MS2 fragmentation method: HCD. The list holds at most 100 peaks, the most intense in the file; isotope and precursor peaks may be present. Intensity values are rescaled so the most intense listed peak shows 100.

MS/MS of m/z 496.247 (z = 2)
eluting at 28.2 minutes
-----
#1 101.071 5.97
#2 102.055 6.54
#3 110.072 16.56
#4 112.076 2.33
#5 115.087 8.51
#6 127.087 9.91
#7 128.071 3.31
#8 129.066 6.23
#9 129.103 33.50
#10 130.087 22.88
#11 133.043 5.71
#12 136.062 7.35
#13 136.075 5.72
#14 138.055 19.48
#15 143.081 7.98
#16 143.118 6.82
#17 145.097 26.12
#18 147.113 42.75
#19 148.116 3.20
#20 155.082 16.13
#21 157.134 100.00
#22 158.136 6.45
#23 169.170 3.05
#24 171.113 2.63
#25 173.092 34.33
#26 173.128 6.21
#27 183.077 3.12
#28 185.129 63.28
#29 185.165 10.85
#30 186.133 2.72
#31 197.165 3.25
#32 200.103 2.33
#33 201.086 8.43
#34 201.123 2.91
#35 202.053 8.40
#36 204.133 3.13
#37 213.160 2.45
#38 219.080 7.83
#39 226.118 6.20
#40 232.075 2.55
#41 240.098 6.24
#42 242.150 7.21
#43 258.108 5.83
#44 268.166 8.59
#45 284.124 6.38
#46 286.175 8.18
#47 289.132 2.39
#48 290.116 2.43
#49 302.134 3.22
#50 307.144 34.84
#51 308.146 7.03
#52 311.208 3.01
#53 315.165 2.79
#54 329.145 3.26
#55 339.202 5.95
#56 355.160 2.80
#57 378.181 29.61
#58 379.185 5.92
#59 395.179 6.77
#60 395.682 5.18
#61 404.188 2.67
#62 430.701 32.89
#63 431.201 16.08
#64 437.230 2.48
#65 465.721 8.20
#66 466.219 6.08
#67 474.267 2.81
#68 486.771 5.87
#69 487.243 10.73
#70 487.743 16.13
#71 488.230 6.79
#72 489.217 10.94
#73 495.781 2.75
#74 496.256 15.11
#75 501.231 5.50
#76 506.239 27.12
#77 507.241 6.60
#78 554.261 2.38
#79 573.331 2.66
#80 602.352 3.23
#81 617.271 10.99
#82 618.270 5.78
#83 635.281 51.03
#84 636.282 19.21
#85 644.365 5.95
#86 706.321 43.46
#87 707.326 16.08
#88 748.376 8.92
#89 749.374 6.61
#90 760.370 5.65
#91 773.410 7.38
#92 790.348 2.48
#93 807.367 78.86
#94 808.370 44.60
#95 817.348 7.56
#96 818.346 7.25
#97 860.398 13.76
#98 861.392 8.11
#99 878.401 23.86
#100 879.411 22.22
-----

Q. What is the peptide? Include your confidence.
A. LATAEQAC[+57.0215]K, probability 0.99

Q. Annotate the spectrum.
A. 157.134 is a2; 807.367 is y7; 185.129 is b2; 635.281 is y5; 808.370 is y7 M+1; 706.321 is y6; 147.113 is y1; 307.144 is y2; 173.092 is internal AT; 129.103 is y1-H2O; 430.701 is y8-H2O++; 378.181 is y3; 506.239 is y4; 145.097 is internal AT-CO; 878.401 is y8; 130.087 is y1-NH3; 879.411 is y8 M+1; 636.282 is y5 M+1; 155.082 is internal AT-H2O; 431.201 is y8-H2O++ M+1; 707.326 is y6 M+1; 860.398 is y8-H2O; 617.271 is y5-H2O; 489.217 is y4-NH3; 487.243 is p-H2O++; 268.166 is b3-H2O; 201.086 is internal AE; 286.175 is b3; 308.146 is y2 M+1; 488.230 is y4-H2O; 395.179 is y7-H2O++; 507.241 is y4 M+1; 102.055 is immonium E; 158.136 is a2 M+1; 284.124 is internal TAE-H2O; 240.098 is internal EQ-H2O; 101.071 is immonium Q; 339.202 is b4-H2O; 379.185 is y3 M+1; 258.108 is internal EQ; 618.270 is y5-H2O M+1; 133.043 is immonium C(cam); 395.682 is y7-H2O++ M+1; 329.145 is internal AEQ; 302.134 is internal TAE; 148.116 is y1 M+1; 183.077 is internal AE-H2O; 186.133 is b2 M+1; 404.188 is y7++; 232.075 is internal AC[+57.0215]; 790.348 is y7-NH3; 290.116 is y2-NH3; 289.132 is y2-H2O; 200.103 is internal QA

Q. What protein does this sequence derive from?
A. Ribosome-binding protein 1 (RRBP1, Q9P2E9), residues 1031 to 1039.

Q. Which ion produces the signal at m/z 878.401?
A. That peak, m/z 878.401, is y8: the last 8 residues (ATAEQACK), charge 1+.